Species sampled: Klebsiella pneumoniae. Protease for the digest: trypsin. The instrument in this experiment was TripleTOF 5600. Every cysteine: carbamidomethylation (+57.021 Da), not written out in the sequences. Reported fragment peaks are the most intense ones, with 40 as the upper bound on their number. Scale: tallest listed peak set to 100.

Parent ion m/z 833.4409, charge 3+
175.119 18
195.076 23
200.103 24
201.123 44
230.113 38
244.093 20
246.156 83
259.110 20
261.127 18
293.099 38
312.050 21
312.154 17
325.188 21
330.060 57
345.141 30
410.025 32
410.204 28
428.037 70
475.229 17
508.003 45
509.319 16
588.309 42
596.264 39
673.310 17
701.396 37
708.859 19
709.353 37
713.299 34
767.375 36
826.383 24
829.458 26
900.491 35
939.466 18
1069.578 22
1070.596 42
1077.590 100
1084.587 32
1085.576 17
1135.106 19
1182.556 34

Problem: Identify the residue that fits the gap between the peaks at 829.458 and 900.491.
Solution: Gap 71.033: alanine (A), residue mass 71.037.

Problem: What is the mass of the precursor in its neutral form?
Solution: Mass (neutral) 2497.301 Da, computed as (m/z − 1.00728) × 3.

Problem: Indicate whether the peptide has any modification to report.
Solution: No, none to report.

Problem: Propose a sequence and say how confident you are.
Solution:
#1 TQDPAALRPYLSDGLAQLLNDAR | 99%

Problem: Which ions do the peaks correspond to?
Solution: y1 175.119, b2 230.113, y2 246.156, b3 345.141, y4 475.229, int. PAALR 509.319, y5 588.309, y6 701.396, y7 829.458, y8 900.491, b20++ 1069.578, y10 1070.596, y20++ 1077.590, y21++ 1135.106

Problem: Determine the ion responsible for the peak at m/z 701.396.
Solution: You are looking at y6 at m/z 701.396, which corresponds to the last 6 residues (LLNDAR), charge 1+.

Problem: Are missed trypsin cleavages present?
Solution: None were missed.

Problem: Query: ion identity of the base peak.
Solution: The peak at m/z 1077.590 is assigned to y20++, which represents the last 20 residues (PAALRPYLSDGLAQLLNDAR), charge 2+.

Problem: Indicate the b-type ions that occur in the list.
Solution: b2, b3 and b20.